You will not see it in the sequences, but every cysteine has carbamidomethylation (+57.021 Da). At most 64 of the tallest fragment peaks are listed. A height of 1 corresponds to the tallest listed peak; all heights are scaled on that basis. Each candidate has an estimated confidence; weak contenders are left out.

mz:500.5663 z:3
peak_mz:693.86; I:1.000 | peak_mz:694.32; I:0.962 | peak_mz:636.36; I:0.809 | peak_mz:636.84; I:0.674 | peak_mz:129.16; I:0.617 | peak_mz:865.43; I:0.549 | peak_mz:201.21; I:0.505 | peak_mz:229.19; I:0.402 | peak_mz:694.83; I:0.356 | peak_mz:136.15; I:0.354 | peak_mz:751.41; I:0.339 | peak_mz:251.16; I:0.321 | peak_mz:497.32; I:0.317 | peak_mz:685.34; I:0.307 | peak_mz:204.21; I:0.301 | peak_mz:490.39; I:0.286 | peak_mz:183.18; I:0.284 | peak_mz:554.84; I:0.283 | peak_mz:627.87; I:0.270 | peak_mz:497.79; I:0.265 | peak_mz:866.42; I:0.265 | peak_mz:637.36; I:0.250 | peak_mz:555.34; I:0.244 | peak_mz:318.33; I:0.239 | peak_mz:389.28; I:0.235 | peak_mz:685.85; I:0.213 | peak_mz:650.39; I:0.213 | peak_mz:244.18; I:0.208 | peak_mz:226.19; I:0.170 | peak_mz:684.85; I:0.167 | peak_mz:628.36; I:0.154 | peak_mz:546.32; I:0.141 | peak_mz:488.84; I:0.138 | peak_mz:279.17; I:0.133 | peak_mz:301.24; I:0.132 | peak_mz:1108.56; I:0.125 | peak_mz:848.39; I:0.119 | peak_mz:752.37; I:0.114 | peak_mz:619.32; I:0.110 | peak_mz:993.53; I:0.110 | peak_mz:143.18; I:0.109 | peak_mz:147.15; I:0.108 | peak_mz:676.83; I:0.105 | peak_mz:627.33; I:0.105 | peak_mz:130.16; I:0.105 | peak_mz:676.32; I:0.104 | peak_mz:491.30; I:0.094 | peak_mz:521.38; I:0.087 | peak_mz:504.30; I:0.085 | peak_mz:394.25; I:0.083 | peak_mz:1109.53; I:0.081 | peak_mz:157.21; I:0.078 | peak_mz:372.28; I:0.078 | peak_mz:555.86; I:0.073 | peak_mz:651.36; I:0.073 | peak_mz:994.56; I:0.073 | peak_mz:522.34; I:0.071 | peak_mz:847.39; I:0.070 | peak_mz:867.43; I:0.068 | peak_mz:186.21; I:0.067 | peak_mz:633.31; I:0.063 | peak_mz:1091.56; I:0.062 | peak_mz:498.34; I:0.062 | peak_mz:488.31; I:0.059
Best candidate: IDYDKNTCTANGK
How sure: 99%
Also possible: none
PTMs: only the fixed ones | Molecular formula: C61H98N18O24S | Precursor mass error: +3.2 ppm | Bonds covered: 11 of 12 | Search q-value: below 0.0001 | Measured neutral mass: 1498.677 Da
Ions assigned:
peak_mz:693.86; I:1.000; ann:y12(2+) | peak_mz:694.32; I:0.962; ann:? | peak_mz:636.36; I:0.809; ann:y11(2+) | peak_mz:636.84; I:0.674; ann:? | peak_mz:129.16; I:0.617; ann:y1-H2O | peak_mz:865.43; I:0.549; ann:y8 | peak_mz:201.21; I:0.505; ann:a2 | peak_mz:229.19; I:0.402; ann:b2 | peak_mz:694.83; I:0.356; ann:? | peak_mz:136.15; I:0.354; ann:imm(Y) | peak_mz:751.41; I:0.339; ann:y7 | peak_mz:251.16; I:0.321; ann:? | peak_mz:497.32; I:0.317; ann:y9(2+) | peak_mz:685.34; I:0.307; ann:? | peak_mz:204.21; I:0.301; ann:y2 | peak_mz:490.39; I:0.286; ann:y5 | peak_mz:183.18; I:0.284; ann:? | peak_mz:554.84; I:0.283; ann:y10(2+) | peak_mz:627.87; I:0.270; ann:? | peak_mz:497.79; I:0.265; ann:? | peak_mz:866.42; I:0.265; ann:y8 isotope | peak_mz:637.36; I:0.250; ann:? | peak_mz:555.34; I:0.244; ann:? | peak_mz:318.33; I:0.239; ann:y3 or b5(2+) | peak_mz:389.28; I:0.235; ann:y4 | peak_mz:685.85; I:0.213; ann:? | peak_mz:650.39; I:0.213; ann:y6 | peak_mz:244.18; I:0.208; ann:? | peak_mz:226.19; I:0.170; ann:? | peak_mz:684.85; I:0.167; ann:y12-H2O(2+) | peak_mz:628.36; I:0.154; ann:? | peak_mz:546.32; I:0.141; ann:? | peak_mz:488.84; I:0.138; ann:? | peak_mz:279.17; I:0.133; ann:? | peak_mz:301.24; I:0.132; ann:y3-NH3 | peak_mz:1108.56; I:0.125; ann:y10 | peak_mz:848.39; I:0.119; ann:y8-NH3 | peak_mz:752.37; I:0.114; ann:y7 isotope | peak_mz:619.32; I:0.110; ann:? | peak_mz:993.53; I:0.110; ann:y9 | peak_mz:143.18; I:0.109; ann:? | peak_mz:147.15; I:0.108; ann:y1 | peak_mz:676.83; I:0.105; ann:? | peak_mz:627.33; I:0.105; ann:y11-H2O(2+) | peak_mz:130.16; I:0.105; ann:? | peak_mz:676.32; I:0.104; ann:? | peak_mz:491.30; I:0.094; ann:y5 isotope | peak_mz:521.38; I:0.087; ann:? | peak_mz:504.30; I:0.085; ann:? | peak_mz:394.25; I:0.083; ann:? | peak_mz:1109.53; I:0.081; ann:y10 isotope | peak_mz:157.21; I:0.078; ann:? | peak_mz:372.28; I:0.078; ann:y4-NH3 | peak_mz:555.86; I:0.073; ann:? | peak_mz:651.36; I:0.073; ann:y6 isotope | peak_mz:994.56; I:0.073; ann:y9 isotope | peak_mz:522.34; I:0.071; ann:? | peak_mz:847.39; I:0.070; ann:y8-H2O | peak_mz:867.43; I:0.068; ann:? | peak_mz:186.21; I:0.067; ann:y2-H2O | peak_mz:633.31; I:0.063; ann:y6-NH3 | peak_mz:1091.56; I:0.062; ann:y10-NH3 | peak_mz:498.34; I:0.062; ann:? | peak_mz:488.31; I:0.059; ann:y9-H2O(2+)

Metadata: Taxonomy: Nitrosopumilus maritimus SCM1. Sample conditions: strain: SCM1; material: whole cells; medium: trace metal clean medium with 1 mM ammonia. Digest: trypsin. Mass spectrometer used: Orbitrap Fusion. Low-resolution MS/MS; allow 0.5 m/z on fragment masses.